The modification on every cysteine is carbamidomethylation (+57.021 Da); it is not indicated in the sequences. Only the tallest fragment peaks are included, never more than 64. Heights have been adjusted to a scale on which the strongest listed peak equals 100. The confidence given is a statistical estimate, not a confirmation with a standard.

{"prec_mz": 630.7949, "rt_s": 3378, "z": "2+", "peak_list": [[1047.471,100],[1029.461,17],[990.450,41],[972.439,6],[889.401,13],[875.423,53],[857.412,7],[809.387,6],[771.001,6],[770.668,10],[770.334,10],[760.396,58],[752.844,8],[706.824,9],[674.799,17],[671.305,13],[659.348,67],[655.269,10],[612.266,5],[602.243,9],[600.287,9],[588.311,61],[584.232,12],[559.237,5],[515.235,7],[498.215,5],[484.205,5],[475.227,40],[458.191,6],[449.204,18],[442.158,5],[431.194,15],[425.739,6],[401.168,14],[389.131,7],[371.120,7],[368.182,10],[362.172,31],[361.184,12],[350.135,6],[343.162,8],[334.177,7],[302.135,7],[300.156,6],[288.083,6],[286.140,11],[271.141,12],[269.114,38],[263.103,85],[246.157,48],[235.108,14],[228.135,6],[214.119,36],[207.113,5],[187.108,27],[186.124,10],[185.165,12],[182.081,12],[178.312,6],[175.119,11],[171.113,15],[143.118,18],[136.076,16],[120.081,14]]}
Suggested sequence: (carb)-GLGDDTALNDAR (0.85)
Modifications: carbamylation on the N-terminus; Explained intensity: 60%; Bonds covered: 10 of 11; Species: Homo sapiens; Precursor neutral mass: 1259.575 Da
Marked peaks: 175.119 y1 | 246.157 y2 | 361.184 y3 | 475.227 y4 | 588.311 y5 | 659.348 y6 | 760.396 y7 | 875.423 y8 | 990.450 y9 | 1047.471 y10 | 214.119 b2 | 271.141 b3 | 602.243 b6 | 857.412 y8-H2O | 972.439 y9-H2O | 1029.461 y10-H2O | 515.235 y10-H2O²⁺ | 584.232 b6-H2O | 655.269 b7-H2O | 186.124 a2 | 143.118 LG-CO internal | 171.113 LG internal | 228.135 LN internal | 286.140 LGD internal | 288.083 GDD internal | 343.162 LND internal | 389.131 GDDT internal | 401.168 LGDD internal

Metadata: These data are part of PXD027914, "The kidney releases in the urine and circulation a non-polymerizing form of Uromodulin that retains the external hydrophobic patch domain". The sample was prepared from Homo sapiens. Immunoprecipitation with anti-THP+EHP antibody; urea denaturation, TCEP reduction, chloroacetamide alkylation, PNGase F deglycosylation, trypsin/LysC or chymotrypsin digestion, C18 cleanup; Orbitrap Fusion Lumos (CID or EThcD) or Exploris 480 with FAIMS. Sample conditions: method: Orbitrap Fusion Lumos, trypsin digest, EThcD. Digestion enzyme: trypsin. Spectra were acquired by HCD fragmentation.